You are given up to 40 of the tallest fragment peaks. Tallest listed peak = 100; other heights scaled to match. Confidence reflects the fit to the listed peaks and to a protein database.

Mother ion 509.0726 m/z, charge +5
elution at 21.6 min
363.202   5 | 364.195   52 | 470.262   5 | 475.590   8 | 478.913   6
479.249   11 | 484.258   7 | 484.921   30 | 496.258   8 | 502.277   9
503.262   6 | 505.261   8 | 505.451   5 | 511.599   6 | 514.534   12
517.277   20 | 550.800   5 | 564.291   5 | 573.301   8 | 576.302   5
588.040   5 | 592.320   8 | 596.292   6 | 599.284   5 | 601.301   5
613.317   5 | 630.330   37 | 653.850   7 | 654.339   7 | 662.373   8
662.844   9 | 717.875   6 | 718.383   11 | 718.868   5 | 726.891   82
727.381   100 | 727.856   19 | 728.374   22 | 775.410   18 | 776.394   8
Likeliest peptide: KPKVNPFRPGDSEPPPAPGAQRAQ
Probability: 90%
Modified residues: none | Precursor error: +0.7 ppm | Share of listed intensity explained: 68% | Bonds covered: 7 of 23 | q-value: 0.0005 | Protein match: Zyxin (ZYX, Q15942) | Protein positions: 33-56 | Protein's organism: Homo sapiens | Order not shown by the fragments: K1-S12, P15-A17, Q21-Q24
Marked peaks:
363.202   5 <int(PPPA)> | 364.195   52 <y7^2+> | 470.262   5 <unknown> | 475.590   8 <unknown> | 478.913   6 <unknown>
479.249   11 <unknown> | 484.258   7 <unknown> | 484.921   30 <b13^3+> | 496.258   8 <unknown> | 502.277   9 <y4>
503.262   6 <unknown> | 505.261   8 <unknown> | 505.451   5 <unknown> | 511.599   6 <unknown> | 514.534   12 <unknown>
517.277   20 <b14^3+> | 550.800   5 <unknown> | 564.291   5 <unknown> | 573.301   8 <y5> | 576.302   5 <unknown>
588.040   5 <unknown> | 592.320   8 <unknown> | 596.292   6 <unknown> | 599.284   5 <unknown> | 601.301   5 <y12-17^2+>
613.317   5 <y6-17> | 630.330   37 <y6> | 653.850   7 <b12-17^2+> | 654.339   7 <unknown> | 662.373   8 <b12^2+>
662.844   9 <unknown> | 717.875   6 <b13-18^2+> | 718.383   11 <b13-17^2+> | 718.868   5 <unknown> | 726.891   82 <b13^2+>
727.381   100 <y7> | 727.856   19 <unknown> | 728.374   22 <unknown> | 775.410   18 <b14^2+> | 776.394   8 <unknown>

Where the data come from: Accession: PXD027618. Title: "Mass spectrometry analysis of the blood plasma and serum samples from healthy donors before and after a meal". The sample material stems from Homo sapiens. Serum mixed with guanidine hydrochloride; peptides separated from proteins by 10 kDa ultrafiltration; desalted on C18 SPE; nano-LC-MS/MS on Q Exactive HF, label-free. Experimental condition: material: blood serum; clinical group: healthy; extract: endogenous peptides (below 10 kDa ultrafiltrate, C18 desalted). No enzymatic digestion preceded the measurement of these peptides. Tandem mass spectra were obtained on Q Exactive HF.